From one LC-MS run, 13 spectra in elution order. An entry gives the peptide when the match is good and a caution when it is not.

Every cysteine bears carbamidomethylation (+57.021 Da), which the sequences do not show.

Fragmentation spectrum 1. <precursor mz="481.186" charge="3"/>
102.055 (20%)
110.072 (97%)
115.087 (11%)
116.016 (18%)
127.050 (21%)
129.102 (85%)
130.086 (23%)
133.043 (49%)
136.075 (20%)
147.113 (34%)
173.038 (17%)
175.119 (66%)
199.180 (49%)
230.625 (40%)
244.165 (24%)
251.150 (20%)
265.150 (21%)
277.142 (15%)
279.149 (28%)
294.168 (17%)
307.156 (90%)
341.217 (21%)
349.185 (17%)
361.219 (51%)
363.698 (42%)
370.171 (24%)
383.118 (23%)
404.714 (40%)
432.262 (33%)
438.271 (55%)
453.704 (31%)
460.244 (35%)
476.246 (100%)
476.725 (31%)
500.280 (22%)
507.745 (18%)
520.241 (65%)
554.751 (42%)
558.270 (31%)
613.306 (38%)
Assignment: CGSS(+79.97)EDLHDSVR
Probability: 0.90
Could also be: CGS(+79.97)SEDLHDSVR (prob. 0.10)
These differ only in where the modification sits.
Monoisotopic mass: 1440.5341 Da
Peaks accounted for for the leading candidate: 175.12 is y(1) | 361.22 is y(3) | 476.25 is y(4) | 613.31 is y(5) | 307.16 is y(5)²⁺ | 363.70 is y(6)²⁺ | 476.73 is y(8)-H2O²⁺ | 520.24 is y(9)-H3PO4²⁺ | 133.04 is a(1) | 251.15 is internal-LH | 102.06 is Imm-E | 110.07 is Imm-H

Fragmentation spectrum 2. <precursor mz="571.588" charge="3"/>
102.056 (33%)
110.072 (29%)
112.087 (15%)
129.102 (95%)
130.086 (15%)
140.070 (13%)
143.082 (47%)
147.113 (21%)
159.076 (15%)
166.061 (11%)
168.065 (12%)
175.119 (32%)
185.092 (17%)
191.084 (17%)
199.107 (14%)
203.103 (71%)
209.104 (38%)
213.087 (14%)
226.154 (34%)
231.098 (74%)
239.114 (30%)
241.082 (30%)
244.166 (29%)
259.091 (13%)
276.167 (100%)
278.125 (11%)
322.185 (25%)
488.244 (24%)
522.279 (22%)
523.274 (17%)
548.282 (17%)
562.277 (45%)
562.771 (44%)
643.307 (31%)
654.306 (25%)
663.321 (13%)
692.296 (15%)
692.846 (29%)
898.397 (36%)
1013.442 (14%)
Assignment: TEVSETARPSS(+79.97)PDTR
Probability: 0.55
Could also be: TEVS(+79.97)ETARPSSPDTR (prob. 0.15); TEVSETARPS(+79.97)SPDTR (prob. 0.15)
These differ only in where the modification sits.
Peaks accounted for for the leading candidate: 175.12 is y(1) | 276.17 is y(2) | 488.24 is y(4) | 692.30 is y(12)²⁺ | 231.10 is b(2) | 643.31 is y(12)-H3PO4²⁺ | 692.85 is y(13)-H3PO4²⁺ | 213.09 is b(2)-H2O | 203.10 is a(2) | 102.06 is Imm-E | 112.09 is Imm-R-NH3

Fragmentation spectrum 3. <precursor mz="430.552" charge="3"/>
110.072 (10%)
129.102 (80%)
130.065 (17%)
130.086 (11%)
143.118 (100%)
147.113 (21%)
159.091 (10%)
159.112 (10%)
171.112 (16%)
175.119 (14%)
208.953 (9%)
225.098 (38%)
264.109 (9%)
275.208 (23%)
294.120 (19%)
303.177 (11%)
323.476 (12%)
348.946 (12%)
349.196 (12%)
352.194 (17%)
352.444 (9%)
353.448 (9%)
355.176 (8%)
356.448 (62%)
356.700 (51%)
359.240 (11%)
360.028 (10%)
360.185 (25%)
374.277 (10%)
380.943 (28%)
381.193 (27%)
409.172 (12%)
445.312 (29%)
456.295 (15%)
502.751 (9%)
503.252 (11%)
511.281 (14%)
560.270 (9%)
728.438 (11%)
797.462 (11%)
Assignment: GLSHS(+79.97)PWAVKK
Probability: 0.90
Could also be: GLS(+79.97)HSPWAVKK (prob. 0.10)
These differ only in where the modification sits.
Monoisotopic mass: 1288.6329 Da
Peaks accounted for for the leading candidate: 147.11 is y(1) | 275.21 is y(2) | 374.28 is y(3) | 445.31 is y(4) | 728.44 is y(6) | 560.27 is y(9)²⁺ | 171.11 is b(2) | 129.10 is y(1)-H2O | 130.09 is y(1)-NH3 | 797.46 is y(7)-H3PO4 | 511.28 is y(9)-H3PO4²⁺ | 143.12 is a(2) | 355.18 is internal-PWA | 110.07 is Imm-H | 159.09 is Imm-W

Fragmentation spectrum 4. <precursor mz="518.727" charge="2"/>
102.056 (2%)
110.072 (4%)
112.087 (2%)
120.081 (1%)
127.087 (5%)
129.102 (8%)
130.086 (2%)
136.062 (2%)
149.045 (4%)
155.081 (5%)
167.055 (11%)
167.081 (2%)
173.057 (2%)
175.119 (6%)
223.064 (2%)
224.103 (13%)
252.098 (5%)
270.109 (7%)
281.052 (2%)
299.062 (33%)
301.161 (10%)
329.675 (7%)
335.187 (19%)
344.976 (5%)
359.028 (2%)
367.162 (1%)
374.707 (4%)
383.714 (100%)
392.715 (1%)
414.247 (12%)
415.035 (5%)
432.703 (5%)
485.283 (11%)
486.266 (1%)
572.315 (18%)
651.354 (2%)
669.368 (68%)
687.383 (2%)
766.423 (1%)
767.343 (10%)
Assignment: DGPPSALGS(+79.97)R
Probability: 0.99
Monoisotopic mass: 1035.4386 Da
Peaks accounted for: 175.12 is y(1) | 767.34 is y(7) | 432.70 is y(8)²⁺ | 173.06 is b(2) | 270.11 is b(3) | 367.16 is b(4) | 301.16 is y(3)-H3PO4 | 414.25 is y(4)-H3PO4 | 485.28 is y(5)-H3PO4 | 572.32 is y(6)-H3PO4 | 669.37 is y(7)-H3PO4 | 335.19 is y(7)-H3PO4²⁺ | 766.42 is y(8)-H3PO4 | 383.71 is y(8)-H3PO4²⁺ | 252.10 is b(3)-H2O | 127.09 is internal-GP-CO | 155.08 is internal-GP | 112.09 is Imm-R-NH3

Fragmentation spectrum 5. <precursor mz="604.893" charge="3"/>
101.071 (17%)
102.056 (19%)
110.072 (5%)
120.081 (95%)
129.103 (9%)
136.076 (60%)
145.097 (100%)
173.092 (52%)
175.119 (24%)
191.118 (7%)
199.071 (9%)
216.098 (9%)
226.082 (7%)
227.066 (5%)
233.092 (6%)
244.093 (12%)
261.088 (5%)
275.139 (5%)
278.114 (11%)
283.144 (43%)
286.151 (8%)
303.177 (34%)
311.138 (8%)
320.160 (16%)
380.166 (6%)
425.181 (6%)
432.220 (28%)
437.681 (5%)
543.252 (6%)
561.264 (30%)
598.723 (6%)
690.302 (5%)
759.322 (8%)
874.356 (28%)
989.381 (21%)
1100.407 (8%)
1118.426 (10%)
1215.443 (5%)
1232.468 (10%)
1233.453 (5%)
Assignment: TAFYNEDDS(+79.97)EEEQR
Probability: 0.99
Monoisotopic mass: 1811.6523 Da
Peaks accounted for: 175.12 is y(1) | 303.18 is y(2) | 432.22 is y(3) | 561.26 is y(4) | 690.30 is y(5) | 173.09 is b(2) | 320.16 is b(3) | 286.15 is y(2)-NH3 | 543.25 is y(4)-H2O | 759.32 is y(6)-H3PO4 | 380.17 is y(6)-H3PO4²⁺ | 874.36 is y(7)-H3PO4 | 437.68 is y(7)-H3PO4²⁺ | 989.38 is y(8)-H3PO4 | 1118.43 is y(9)-H3PO4 | 1232.47 is y(10)-H3PO4 | 145.10 is a(2) | 216.10 is internal-NE-CO | 226.08 is internal-NE-H2O | 244.09 is internal-NE | 278.11 is internal-YN | 283.14 is internal-FY-CO | 311.14 is internal-FY | 425.18 is internal-FYN | 101.07 is Imm-Q | 102.06 is Imm-E | 120.08 is Imm-F | 136.08 is Imm-Y

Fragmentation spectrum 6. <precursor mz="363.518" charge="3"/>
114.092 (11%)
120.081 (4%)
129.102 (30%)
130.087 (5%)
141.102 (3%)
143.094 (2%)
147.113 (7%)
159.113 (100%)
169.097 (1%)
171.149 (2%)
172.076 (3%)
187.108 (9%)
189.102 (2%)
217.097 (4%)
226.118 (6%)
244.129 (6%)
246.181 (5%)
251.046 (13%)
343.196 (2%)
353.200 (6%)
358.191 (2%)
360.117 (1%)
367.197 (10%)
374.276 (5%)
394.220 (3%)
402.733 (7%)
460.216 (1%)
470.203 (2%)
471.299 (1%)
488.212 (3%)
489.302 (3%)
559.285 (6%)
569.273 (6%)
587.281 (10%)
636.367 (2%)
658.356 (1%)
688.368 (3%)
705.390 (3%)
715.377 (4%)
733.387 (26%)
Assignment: SVVS(+79.97)FDKVK
Probability: 0.99
Monoisotopic mass: 1087.5315 Da
Peaks accounted for: 147.11 is y(1) | 246.18 is y(2) | 374.28 is y(3) | 489.30 is y(4) | 636.37 is y(5) | 187.11 is b(2) | 129.10 is y(1)-H2O | 130.09 is y(1)-NH3 | 705.39 is y(6)-H3PO4 | 353.20 is y(6)-H3PO4²⁺ | 402.73 is y(7)-H3PO4²⁺ | 169.10 is b(2)-H2O | 159.11 is a(2) | 244.13 is internal-DK | 343.20 is internal-DKV | 120.08 is Imm-F

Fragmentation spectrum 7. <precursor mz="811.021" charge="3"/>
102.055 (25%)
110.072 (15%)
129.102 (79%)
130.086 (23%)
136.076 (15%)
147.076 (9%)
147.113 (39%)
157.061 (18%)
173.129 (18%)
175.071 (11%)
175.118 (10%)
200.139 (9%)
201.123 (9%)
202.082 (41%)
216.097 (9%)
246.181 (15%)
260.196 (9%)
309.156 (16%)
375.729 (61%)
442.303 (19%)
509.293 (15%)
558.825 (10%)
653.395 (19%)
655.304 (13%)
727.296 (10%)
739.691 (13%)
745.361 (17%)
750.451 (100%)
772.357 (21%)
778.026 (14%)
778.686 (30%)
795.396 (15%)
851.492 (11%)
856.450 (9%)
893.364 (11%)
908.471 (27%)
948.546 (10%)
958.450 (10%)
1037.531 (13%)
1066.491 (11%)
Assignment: LKKDNQESS(+79.97)DAELS(+79.97)SSEYIK
Probability: 0.20
Could also be: LKKDNQES(+79.97)SDAELS(+79.97)SSEYIK (prob. 0.15); LKKDNQESS(+79.97)DAELSSS(+79.97)EYIK (prob. 0.15); LKKDNQES(+79.97)SDAELSSS(+79.97)EYIK (prob. 0.15)
These differ only in where the modification sits.
Peaks accounted for for the leading candidate: 147.11 is y(1) | 260.20 is y(2) | 893.36 is y(7) | 856.45 is b(7) | 129.10 is y(1)-H2O | 130.09 is y(1)-NH3 | 795.40 is y(7)-H3PO4 | 908.47 is y(8)-H3PO4 | 1037.53 is y(9)-H3PO4 | 102.06 is Imm-E | 136.08 is Imm-Y
Another precursor seems to contribute: SNSQSDSHDEEVS(+79.97)PTPPNPVVK, 3+, precursor 810.69. Ions: 202.08 is b(2) | 246.18 is y(2) | 442.30 is y(4) | 653.40 is y(6) | 750.45 is y(7) | 948.55 is y(9)

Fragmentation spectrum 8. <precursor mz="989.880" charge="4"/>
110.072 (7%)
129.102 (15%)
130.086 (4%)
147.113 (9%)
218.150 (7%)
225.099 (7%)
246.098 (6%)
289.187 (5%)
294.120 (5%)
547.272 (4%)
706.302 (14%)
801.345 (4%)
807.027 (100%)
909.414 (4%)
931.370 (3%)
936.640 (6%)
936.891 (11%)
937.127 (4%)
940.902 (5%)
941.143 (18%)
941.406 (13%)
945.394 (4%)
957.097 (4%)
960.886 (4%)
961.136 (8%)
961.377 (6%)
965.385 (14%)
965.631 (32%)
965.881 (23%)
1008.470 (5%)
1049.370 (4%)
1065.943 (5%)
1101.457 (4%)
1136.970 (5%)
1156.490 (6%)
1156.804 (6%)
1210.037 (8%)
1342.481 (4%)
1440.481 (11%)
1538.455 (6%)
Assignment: HSS(+79.97)PHQS(+79.97)EDEEDPRNGPLEEDGERYDEDEEAAK
Probability: 0.85
Monoisotopic mass: 3955.4967 Da
Peaks accounted for: 147.11 is y(1) | 218.15 is y(2) | 289.19 is y(3) | 547.27 is y(5) | 706.30 is y(12)²⁺ | 1210.04 is y(21)²⁺ | 807.03 is y(21)³⁺ | 1156.80 is y(29)³⁺ | 225.10 is b(2) | 1538.46 is b(12) | 129.10 is y(1)-H2O | 130.09 is y(1)-NH3 | 294.12 is b(3)-H3PO4 | 1440.48 is b(12)-H3PO4 | 965.39 is p-H3PO4⁴⁺ | 110.07 is Imm-H | 965.63 is p-H3PO4⁴⁺ M+1 | 965.88 is p-H3PO4⁴⁺ M+2

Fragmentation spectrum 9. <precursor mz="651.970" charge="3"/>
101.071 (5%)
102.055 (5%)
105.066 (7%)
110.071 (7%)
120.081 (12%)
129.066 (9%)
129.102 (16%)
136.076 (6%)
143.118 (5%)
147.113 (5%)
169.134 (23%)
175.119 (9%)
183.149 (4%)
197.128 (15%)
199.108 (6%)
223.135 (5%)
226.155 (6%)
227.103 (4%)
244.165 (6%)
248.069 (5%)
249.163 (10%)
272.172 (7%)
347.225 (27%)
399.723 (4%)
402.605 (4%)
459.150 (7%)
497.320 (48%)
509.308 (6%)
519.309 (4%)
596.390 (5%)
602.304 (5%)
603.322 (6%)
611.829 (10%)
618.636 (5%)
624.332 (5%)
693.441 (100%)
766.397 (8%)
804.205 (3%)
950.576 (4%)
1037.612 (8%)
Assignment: SCS(+79.97)M(+15.99)NQLSSGIPVPKPR
Probability: 0.85
Could also be: S(+79.97)CSM(+15.99)NQLSSGIPVPKPR (prob. 0.15)
These differ only in where the modification sits.
Monoisotopic mass: 1952.8849 Da
Peaks accounted for for the leading candidate: 175.12 is y(1) | 272.17 is y(2) | 497.32 is y(4) | 249.16 is y(4)²⁺ | 596.39 is y(5) | 693.44 is y(6) | 347.23 is y(6)²⁺ | 950.58 is y(9) | 1037.61 is y(10) | 519.31 is y(10)²⁺ | 248.07 is b(2) | 804.21 is b(6) | 169.13 is internal-PV-CO | 197.13 is internal-PV | 226.16 is internal-PK | 101.07 is Imm-Q

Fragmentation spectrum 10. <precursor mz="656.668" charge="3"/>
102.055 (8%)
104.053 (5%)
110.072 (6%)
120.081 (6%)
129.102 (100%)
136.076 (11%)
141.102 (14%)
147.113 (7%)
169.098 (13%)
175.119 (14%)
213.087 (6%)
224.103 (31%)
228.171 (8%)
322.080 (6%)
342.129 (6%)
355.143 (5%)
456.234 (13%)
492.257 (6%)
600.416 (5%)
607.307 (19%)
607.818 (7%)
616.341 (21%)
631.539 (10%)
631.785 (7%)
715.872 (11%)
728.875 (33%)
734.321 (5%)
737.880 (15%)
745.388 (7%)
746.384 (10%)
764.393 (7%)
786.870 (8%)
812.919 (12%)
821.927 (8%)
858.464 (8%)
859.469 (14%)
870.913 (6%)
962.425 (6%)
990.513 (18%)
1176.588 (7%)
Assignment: VKPAPDETSFS(+79.97)EALLKR
Probability: 0.35
Could also be: VKPAPDETS(+79.97)FSEALLKR (prob. 0.35); VKPAPDET(+79.97)SFSEALLKR (prob. 0.15)
These differ only in where the modification sits.
Peaks accounted for for the leading candidate: 175.12 is y(1) | 600.42 is y(5) | 786.87 is y(13)²⁺ | 870.91 is y(15)²⁺ | 228.17 is b(2) | 607.31 is y(10)-H2O²⁺ | 737.88 is y(13)-H3PO4²⁺ | 821.93 is y(15)-H3PO4²⁺ | 102.06 is Imm-E | 120.08 is Imm-F

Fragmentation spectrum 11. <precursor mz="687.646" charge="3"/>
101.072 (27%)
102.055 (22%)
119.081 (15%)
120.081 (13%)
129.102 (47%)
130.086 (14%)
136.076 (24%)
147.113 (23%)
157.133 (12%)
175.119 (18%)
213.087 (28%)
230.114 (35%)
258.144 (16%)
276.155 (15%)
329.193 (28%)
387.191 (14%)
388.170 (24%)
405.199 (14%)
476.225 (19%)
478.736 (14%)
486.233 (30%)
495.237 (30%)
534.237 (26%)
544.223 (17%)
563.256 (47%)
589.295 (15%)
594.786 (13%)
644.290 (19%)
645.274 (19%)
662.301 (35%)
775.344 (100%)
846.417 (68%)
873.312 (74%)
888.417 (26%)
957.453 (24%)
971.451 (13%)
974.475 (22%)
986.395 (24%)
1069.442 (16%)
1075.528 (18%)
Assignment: RSYSS(+79.97)PDITQAIQEEEK
Probability: 0.50
Could also be: RSYS(+79.97)SPDITQAIQEEEK (prob. 0.35); RS(+79.97)YSSPDITQAIQEEEK (prob. 0.15)
These differ only in where the modification sits.
Peaks accounted for for the leading candidate: 147.11 is y(1) | 276.16 is y(2) | 405.20 is y(3) | 534.24 is y(4) | 662.30 is y(5) | 846.42 is y(7) | 974.48 is y(8) | 1075.53 is y(9) | 873.31 is b(7) | 986.40 is b(8) | 544.22 is b(9)²⁺ | 129.10 is y(1)-H2O | 130.09 is y(1)-NH3 | 258.14 is y(2)-H2O | 387.19 is y(3)-H2O | 388.17 is y(3)-NH3 | 644.29 is y(5)-H2O | 645.27 is y(5)-NH3 | 957.45 is y(8)-NH3 | 478.74 is y(8)-H2O²⁺ | 476.23 is b(4)-H2O | 563.26 is b(5)-H3PO4 | 775.34 is b(7)-H3PO4 | 888.42 is b(8)-H3PO4 | 1069.44 is b(9)-H2O | 495.24 is b(9)-H3PO4²⁺ | 594.79 is b(11)-H3PO4²⁺ | 213.09 is internal-PD | 230.11 is internal-TQ | 101.07 is Imm-Q | 102.06 is Imm-E | 136.08 is Imm-Y

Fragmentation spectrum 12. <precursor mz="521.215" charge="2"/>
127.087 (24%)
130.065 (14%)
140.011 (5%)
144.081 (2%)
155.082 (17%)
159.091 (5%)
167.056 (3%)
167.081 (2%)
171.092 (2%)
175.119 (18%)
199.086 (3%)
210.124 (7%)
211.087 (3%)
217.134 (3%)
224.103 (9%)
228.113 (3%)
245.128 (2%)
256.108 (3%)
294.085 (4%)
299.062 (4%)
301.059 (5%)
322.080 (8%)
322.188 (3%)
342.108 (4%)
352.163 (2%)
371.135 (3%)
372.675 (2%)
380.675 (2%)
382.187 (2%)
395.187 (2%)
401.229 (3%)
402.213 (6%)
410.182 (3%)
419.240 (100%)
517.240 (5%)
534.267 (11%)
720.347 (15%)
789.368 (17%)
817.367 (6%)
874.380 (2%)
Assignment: GPS(+79.97)WDPFR
Probability: 0.99
Monoisotopic mass: 1040.4117 Da
Peaks accounted for: 175.12 is y(1) | 322.19 is y(2) | 419.24 is y(3) | 534.27 is y(4) | 720.35 is y(5) | 155.08 is b(2) | 322.08 is b(3) | 401.23 is y(3)-H2O | 402.21 is y(3)-NH3 | 517.24 is y(4)-NH3 | 352.16 is y(5)-NH3²⁺ | 789.37 is y(6)-H3PO4 | 395.19 is y(6)-H3PO4²⁺ | 224.10 is b(3)-H3PO4 | 410.18 is b(4)-H3PO4 | 127.09 is a(2) | 294.09 is a(3) | 217.13 is internal-PF-CO | 245.13 is internal-PF | 159.09 is Imm-W

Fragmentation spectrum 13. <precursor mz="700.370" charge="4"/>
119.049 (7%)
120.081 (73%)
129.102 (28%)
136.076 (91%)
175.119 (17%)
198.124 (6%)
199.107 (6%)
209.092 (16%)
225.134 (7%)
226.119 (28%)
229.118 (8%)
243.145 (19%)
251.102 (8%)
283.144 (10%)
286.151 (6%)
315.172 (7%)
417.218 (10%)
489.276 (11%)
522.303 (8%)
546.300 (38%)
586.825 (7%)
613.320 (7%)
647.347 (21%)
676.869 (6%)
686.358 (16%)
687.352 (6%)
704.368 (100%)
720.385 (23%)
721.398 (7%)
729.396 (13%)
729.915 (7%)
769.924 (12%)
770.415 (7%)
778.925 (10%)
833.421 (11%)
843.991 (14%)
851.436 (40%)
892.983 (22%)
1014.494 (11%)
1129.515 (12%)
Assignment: NKPLS(+79.97)PIKLTPTSVLDYFGTGSVQR
Probability: 0.85
Could also be: NKPLSPIKLT(+79.97)PTSVLDYFGTGSVQR (prob. 0.10)
These differ only in where the modification sits.
Monoisotopic mass: 2797.4415 Da
Peaks accounted for for the leading candidate: 175.12 is y(1) | 489.28 is y(4) | 546.30 is y(5) | 647.35 is y(6) | 704.37 is y(7) | 851.44 is y(8) | 1014.49 is y(9) | 1129.52 is y(10) | 243.15 is b(2) | 586.83 is b(10)²⁺ | 729.40 is b(13)²⁺ | 778.93 is b(14)²⁺ | 892.98 is b(16)²⁺ | 286.15 is y(2)-NH3 | 315.17 is y(6)-H2O²⁺ | 686.36 is y(7)-H2O | 833.42 is y(8)-H2O | 417.22 is y(8)-H2O²⁺ | 225.13 is b(2)-H2O | 226.12 is b(2)-NH3 | 522.30 is b(5)-H3PO4 | 676.87 is b(12)-H2O²⁺ | 720.39 is b(13)-H2O²⁺ | 769.92 is b(14)-H2O²⁺ | 770.42 is b(14)-NH3²⁺ | 843.99 is b(16)-H3PO4²⁺ | 199.11 is internal-TP | 229.12 is internal-LD | 613.32 is internal-PTSVLD | 120.08 is Imm-F | 136.08 is Imm-Y

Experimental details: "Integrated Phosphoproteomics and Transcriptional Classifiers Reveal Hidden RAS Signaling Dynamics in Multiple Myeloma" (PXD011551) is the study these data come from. The sample was taken from Homo sapiens. The sample: health: multiple myeloma; strain: MM.1S; extract: phosphopeptide enrichment (Fe3+-IMAC). Proteolysis was carried out with trypsin. Run on Q Exactive Plus, fragmented with HCD.